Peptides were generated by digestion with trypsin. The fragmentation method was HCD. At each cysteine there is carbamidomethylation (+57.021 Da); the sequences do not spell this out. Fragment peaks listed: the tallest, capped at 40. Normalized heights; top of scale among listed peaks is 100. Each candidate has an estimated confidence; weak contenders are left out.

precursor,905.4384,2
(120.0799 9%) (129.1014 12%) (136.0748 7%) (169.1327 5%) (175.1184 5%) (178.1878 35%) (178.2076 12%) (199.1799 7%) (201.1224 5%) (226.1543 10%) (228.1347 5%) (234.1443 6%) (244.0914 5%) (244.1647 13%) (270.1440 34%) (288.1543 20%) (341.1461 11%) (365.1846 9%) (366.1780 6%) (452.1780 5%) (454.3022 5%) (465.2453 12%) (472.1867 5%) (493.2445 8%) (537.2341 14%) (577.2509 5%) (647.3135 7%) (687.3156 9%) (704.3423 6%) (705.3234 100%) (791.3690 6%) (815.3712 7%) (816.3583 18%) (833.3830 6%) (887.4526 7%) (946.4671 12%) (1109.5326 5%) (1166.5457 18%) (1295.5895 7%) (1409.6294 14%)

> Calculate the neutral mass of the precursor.
Result 1808.862 Da; calc: (m/z − 1.00728) × 2.

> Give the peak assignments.
129.1014 y1-H2O | 136.0748 imm. Y | 201.1224 int SL | 228.1347 int LN | 234.1443 y2 | 244.0914 int NE | 270.1440 b3-H2O | 288.1543 b3 | 341.1461 int PAGD | 365.1846 y3 | 472.1867 int PAGDM | 537.2341 y5 | 687.3156 y7-H2O | 705.3234 y7 | 815.3712 y8-H2O | 816.3583 y8-NH3 | 833.3830 y8 | 946.4671 y9 | 1109.5326 y10 | 1166.5457 y11 | 1295.5895 y12 | 1409.6294 y13

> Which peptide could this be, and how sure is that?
{"SSLLNEGYLQPAGDMSK": "99%"}

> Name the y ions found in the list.
y2, y3, y5, y7, y8, y9, y10, y11, y12 and y13.

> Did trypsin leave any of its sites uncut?
There are none.